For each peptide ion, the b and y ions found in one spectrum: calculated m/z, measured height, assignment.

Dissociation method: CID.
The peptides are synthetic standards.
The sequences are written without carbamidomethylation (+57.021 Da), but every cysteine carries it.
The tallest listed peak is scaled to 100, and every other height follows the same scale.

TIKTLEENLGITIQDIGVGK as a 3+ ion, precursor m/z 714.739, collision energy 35
[204.134:6] y2
[215.139:3] b2
[237.158:1] y5 2+
[279.186:1] b5 2+
[303.203:5] y3
[343.234:6] b3
[358.701:1] y7 2+
[360.224:16] y4
[408.229:1] b7 2+
[415.243:5] y8 2+
[444.282:1] b4
[465.766:16] y9 2+
[473.308:10] y5
[521.793:15] b9 2+
[550.303:14] b10 2+
[550.819:14] y11 2+
[557.366:5] b5
[588.335:27] y6
[606.845:36] b11 2+
[657.369:24] b12 2+
[664.383:4] y13 2+
[686.408:12] b6
[728.904:3] y14 2+
[777.940:19] b14 2+
[815.451:5] b7
[829.478:31] y8
[835.454:9] b15 2+
[891.996:29] b16 2+
[900.491:2] y17 2+
[920.507:15] b17 2+
[929.494:5] b8
[930.525:76] y9
[970.041:100] b18 2+
[998.552:6] b19 2+
[1042.578:7] b9
[1043.609:10] y10
[1099.599:14] b10
[1100.631:23] y11
[1212.683:13] b11
[1213.715:6] y12
[1313.731:2] b12
[1426.815:1] b13

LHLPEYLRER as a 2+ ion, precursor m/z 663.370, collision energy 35
[251.150:77] b2
[304.162:4] y2
[364.234:86] b3
[368.709:3] y5 2+
[377.200:1] b6 2+
[433.230:2] y6 2+
[433.742:2] b7 2+
[460.263:3] y3
[461.287:1] b4
[481.756:41] y7 2+
[538.298:55] y8 2+
[573.347:5] y4
[576.314:3] b9 2+
[590.330:15] b5
[606.828:27] y9 2+
[736.410:23] y5
[753.393:5] b6
[865.453:3] y6
[866.477:4] b7
[962.505:100] y7
[1022.578:6] b8
[1075.589:23] y8
[1151.621:31] b9
[1212.648:1] y9

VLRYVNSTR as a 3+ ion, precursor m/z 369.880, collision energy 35
[175.119:2] y1
[182.103:1] y3 2+
[185.134:26] b3 2+
[213.160:17] b2
[239.124:7] y4 2+
[266.666:4] b4 2+
[276.167:9] y2
[288.659:2] y5 2+
[316.200:32] b5 2+
[363.199:58] y3
[369.261:1] b3
[370.190:1] y6 2+
[373.221:1] b6 2+
[416.737:2] b7 2+
[448.241:100] y7 2+
[467.261:1] b8 2+
[477.242:66] y4
[504.783:85] y8 2+
[532.324:11] b4
[576.310:1] y5
[631.393:10] b5
[739.373:1] y6
[745.436:1] b6

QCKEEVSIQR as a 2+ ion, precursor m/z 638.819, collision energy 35
[289.096:13] b2
[303.178:19] y2
[338.142:4] b5 2+
[366.206:1] y6 2+
[387.676:1] b6 2+
[416.262:17] y3
[417.191:7] b3
[431.192:1] b7 2+
[494.775:47] y8 2+
[503.294:100] y4
[546.234:3] b4
[551.763:2] b9 2+
[574.790:31] y9 2+
[602.362:60] y5
[675.277:7] b5
[731.405:59] y6
[774.345:12] b6
[860.447:86] y7
[861.377:47] b7
[974.461:5] b8
[988.542:52] y8
[1102.520:8] b9
[1148.573:3] y9

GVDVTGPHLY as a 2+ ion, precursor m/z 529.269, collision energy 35
[157.097:5] b2
[182.081:3] y1
[272.124:30] b3
[295.165:2] y2
[344.177:4] y6 2+
[371.193:33] b4
[382.190:1] b8 2+
[432.224:3] y3
[438.732:2] b9 2+
[451.224:9] y8 2+
[472.240:59] b5
[586.298:91] y5
[626.314:1] b7
[687.346:100] y6
[763.373:2] b8
[786.414:17] y7
[876.457:7] b9
[901.441:48] y8

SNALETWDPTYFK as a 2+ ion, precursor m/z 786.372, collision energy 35
[273.119:16] b3
[294.181:11] y2
[386.203:12] b4
[457.245:7] y3
[515.246:17] b5
[529.253:1] y8 2+
[558.292:2] y4
[593.774:1] y9 2+
[616.294:14] b6
[650.316:2] y10 2+
[655.345:56] y5
[685.835:7] y11 2+
[742.856:3] y12 2+
[770.372:77] y6
[802.373:10] b7
[917.400:25] b8
[956.451:64] y7
[1014.453:1] b9
[1057.499:100] y8
[1115.500:4] b10
[1186.542:73] y9
[1278.564:18] b11
[1299.626:21] y10
[1370.663:9] y11
[1425.632:8] b12

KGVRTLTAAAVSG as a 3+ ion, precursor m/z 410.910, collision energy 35
[143.100:1] b3 2+
[163.071:14] y2
[186.124:1] b2
[221.150:1] b4 2+
[262.140:1] y3
[271.674:1] b5 2+
[285.192:1] b3
[328.216:1] b6 2+
[333.177:1] y4
[378.740:1] b7 2+
[404.214:1] y5
[414.259:1] b8 2+
[441.293:1] b4
[449.777:1] b9 2+
[475.251:1] y6
[485.296:8] b10 2+
[523.304:1] y11 2+
[534.830:100] b11 2+
[578.346:18] b12 2+
[655.425:1] b6
[689.383:1] y8
[827.510:1] b8
[898.547:1] b9
[969.584:1] b10

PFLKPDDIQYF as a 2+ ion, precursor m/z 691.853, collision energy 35
[245.128:8] b2
[292.184:1] b5 2+
[329.150:30] y2
[358.213:12] b3
[407.211:3] b7 2+
[457.208:4] y3
[463.753:3] b8 2+
[486.307:11] b4
[513.251:7] y8 2+
[527.782:44] b9 2+
[570.292:6] y4
[583.360:1] b5
[609.314:100] b10 2+
[643.327:3] y10 2+
[685.319:1] y5
[698.387:3] b6
[800.346:1] y6
[813.414:8] b7
[897.399:16] y7
[926.498:16] b8
[1025.494:6] y8
[1054.557:54] b9
[1138.578:7] y9
[1217.620:3] b10
[1285.646:1] y10

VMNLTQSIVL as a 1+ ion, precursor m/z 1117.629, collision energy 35
[344.254:1] y3
[345.159:1] b3
[431.286:1] y4
[458.243:2] b4
[559.291:4] b5
[559.345:4] y5
[660.393:2] y6
[687.349:9] b6
[773.477:1] y7
[774.381:8] b7
[887.466:79] b8
[887.520:79] y8
[986.534:100] b9
[1018.560:1] y9